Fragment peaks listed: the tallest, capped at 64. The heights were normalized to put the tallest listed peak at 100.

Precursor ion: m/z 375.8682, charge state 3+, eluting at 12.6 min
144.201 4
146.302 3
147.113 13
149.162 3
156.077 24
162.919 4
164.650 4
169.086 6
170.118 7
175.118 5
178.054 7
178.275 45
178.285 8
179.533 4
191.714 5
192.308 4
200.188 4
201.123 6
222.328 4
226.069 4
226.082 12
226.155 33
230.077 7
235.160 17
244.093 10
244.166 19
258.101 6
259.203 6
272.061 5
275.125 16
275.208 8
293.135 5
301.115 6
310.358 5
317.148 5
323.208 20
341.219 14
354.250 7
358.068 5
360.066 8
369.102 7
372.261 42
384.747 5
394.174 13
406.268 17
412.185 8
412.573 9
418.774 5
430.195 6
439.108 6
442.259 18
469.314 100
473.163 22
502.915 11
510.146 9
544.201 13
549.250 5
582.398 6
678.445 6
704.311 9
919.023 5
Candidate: NENDAIPPKK
Posterior probability: 0.99
Other candidates: n/a
Mods: none
Intensity explained: 39%
Cleavages seen: 7 of 9
From protein: Afadin (AFDN, P55196)
Position in protein: 130-139
Taxon: Homo sapiens
Precursor neutral mass: 1124.583 Da
Residues the ladder does not order: N1-E2, N3-D4
Fragment ions:
144.201 4 n/a
146.302 3 n/a
147.113 13 y1
149.162 3 n/a
156.077 24 n/a
162.919 4 n/a
164.650 4 n/a
169.086 6 n/a
170.118 7 n/a
175.118 5 n/a
178.054 7 n/a
178.275 45 n/a
178.285 8 n/a
179.533 4 n/a
191.714 5 n/a
192.308 4 n/a
200.188 4 n/a
201.123 6 n/a
222.328 4 n/a
226.069 4 n/a
226.082 12 b2-H2O
226.155 33 n/a
230.077 7 n/a
235.160 17 y4++
244.093 10 b2
244.166 19 n/a
258.101 6 n/a
259.203 6 n/a
272.061 5 n/a
275.125 16 n/a
275.208 8 y2
293.135 5 n/a
301.115 6 internal NDA
310.358 5 n/a
317.148 5 n/a
323.208 20 internal PPK
341.219 14 n/a
354.250 7 y3-H2O
358.068 5 n/a
360.066 8 n/a
369.102 7 n/a
372.261 42 y3
384.747 5 n/a
394.174 13 n/a
406.268 17 n/a
412.185 8 n/a
412.573 9 n/a
418.774 5 n/a
430.195 6 n/a
439.108 6 n/a
442.259 18 n/a
469.314 100 y4
473.163 22 b4
502.915 11 n/a
510.146 9 n/a
544.201 13 b5
549.250 5 n/a
582.398 6 y5
678.445 6 n/a
704.311 9 n/a
919.023 5 n/a

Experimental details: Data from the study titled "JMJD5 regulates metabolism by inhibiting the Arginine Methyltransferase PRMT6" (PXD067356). Species listed for the study: Homo sapiens and Mus musculus. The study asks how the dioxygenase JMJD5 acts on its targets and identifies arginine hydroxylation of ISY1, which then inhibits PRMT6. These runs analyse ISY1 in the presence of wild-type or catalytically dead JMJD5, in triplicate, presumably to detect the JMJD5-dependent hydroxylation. Experimental condition: genotype: JMJD5 catalytically dead mutant. Protease for the digest: trypsin. The peptide ions were fragmented by HCD; the mass spectrometer was Orbitrap Fusion Lumos.